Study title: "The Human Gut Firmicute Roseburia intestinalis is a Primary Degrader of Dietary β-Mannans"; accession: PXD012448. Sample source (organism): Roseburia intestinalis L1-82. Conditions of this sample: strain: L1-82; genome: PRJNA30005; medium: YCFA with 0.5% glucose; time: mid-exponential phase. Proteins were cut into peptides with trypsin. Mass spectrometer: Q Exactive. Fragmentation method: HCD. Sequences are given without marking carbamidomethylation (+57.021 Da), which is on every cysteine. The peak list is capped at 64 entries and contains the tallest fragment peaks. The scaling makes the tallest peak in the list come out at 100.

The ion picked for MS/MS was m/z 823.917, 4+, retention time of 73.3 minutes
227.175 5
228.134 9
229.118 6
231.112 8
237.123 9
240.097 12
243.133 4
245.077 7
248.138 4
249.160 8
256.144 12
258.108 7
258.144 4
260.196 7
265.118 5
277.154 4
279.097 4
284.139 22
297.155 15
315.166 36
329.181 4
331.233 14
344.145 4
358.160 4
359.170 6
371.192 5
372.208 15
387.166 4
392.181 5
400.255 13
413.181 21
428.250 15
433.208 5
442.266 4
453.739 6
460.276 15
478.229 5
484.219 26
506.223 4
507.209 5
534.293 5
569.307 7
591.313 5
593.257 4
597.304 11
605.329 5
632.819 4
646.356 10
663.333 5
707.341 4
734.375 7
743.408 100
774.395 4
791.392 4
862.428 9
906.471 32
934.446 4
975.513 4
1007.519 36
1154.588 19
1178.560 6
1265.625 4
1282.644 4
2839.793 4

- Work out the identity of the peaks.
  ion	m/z
y2 +LK	260.20
y3 +A	331.23
y4 +E	460.28
y5 +W	646.36
y6 +P	743.41
y6^2	372.21
y7 +Y	906.47
y7^2	453.74
y8 +T	1007.52
y9 +F	1154.59
y10 +Q	1282.64
b3 +ISN	315.17
b4 +L	428.25
b5 +Y	591.31
b8 +DLD	934.45
y4-H2O	442.27
y10-NH3	1265.63
y10-H2O^2	632.82
b3-H2O	297.16
a4	400.26
internal-NL	228.13
internal-DL	229.12
internal-TY-CO	237.12
internal-EQ-H2O	240.10
internal-LE	243.13
internal-DE	245.08
internal-LY-CO	249.16
internal-PW-CO	256.14
internal-EQ	258.11
internal-KE	258.14
internal-TY	265.12
internal-LY	277.15
internal-YD	279.10
internal-PW	284.14
internal-AKE	329.18
internal-DLD	344.15
internal-LDE	358.16
internal-LEQ	371.19
internal-WEA	387.17
internal-LYD	392.18
internal-PWE	413.18
internal-SNLY	478.23
internal-PWEA	484.22
internal-NLYD	506.22
internal-YDLD	507.21
internal-KEYL	534.29
internal-PWEAL	597.30

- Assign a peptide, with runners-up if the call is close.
  ISNLYDLDETIAKEYLEQFTYPWEALK [0.99]

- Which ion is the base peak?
  m/z 743.408 is identified as y6, representing the last 6 residues (PWEALK), charge 1+.

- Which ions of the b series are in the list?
  b3, b4, b5 and b8.